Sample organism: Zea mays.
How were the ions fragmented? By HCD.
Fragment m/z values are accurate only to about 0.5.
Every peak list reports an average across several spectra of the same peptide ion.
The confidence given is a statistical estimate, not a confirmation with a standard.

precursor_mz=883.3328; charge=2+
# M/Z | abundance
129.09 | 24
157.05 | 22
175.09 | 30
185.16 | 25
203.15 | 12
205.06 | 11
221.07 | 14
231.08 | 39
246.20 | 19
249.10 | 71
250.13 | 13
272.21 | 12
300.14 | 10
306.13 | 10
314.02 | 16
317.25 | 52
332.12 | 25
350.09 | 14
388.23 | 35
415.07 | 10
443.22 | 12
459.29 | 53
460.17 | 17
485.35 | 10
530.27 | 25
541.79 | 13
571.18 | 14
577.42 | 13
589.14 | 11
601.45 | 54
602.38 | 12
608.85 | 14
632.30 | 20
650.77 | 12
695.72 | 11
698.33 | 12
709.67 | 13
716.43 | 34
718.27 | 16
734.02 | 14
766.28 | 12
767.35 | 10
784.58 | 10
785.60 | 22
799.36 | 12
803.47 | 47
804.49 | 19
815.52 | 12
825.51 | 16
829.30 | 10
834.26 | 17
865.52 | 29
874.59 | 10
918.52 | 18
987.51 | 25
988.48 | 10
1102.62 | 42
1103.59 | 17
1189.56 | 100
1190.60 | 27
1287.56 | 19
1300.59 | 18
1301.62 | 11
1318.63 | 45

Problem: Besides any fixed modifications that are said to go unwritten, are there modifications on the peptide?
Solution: Yes - oxidation on M1 and phosphorylation on S7.

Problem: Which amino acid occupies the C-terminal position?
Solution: Arginine, written R.

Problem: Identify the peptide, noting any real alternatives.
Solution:
1. M(+15.99)TTESDS(+79.97)DSDAAAAAAR | 95%

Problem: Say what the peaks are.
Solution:
157.05,y1-H2O
175.09,y1
221.07,a2
231.08,b2-H2O
246.20,y2
249.10,b2
317.25,y3
332.12,b3-H2O
350.09,b3
388.23,y4
459.29,y5
460.17,y5+i
530.27,y6
601.45,y7
602.38,y7+i
716.43,y8
803.47,y9
804.49,y9+i
874.59,parent-H2O^2
918.52,y10
987.51,y11-H3PO4
988.48,y11-H3PO4+i
1102.62,y12-H3PO4
1103.59,y12-H3PO4+i
1189.56,y13-H3PO4
1190.60,y13-H3PO4+i
1287.56,y13
1318.63,y14-H3PO4

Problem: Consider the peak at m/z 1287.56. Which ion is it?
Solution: For m/z 1287.56, the assignment is y13: the last 13 residues (SDSDSDAAAAAAR), charge 1+.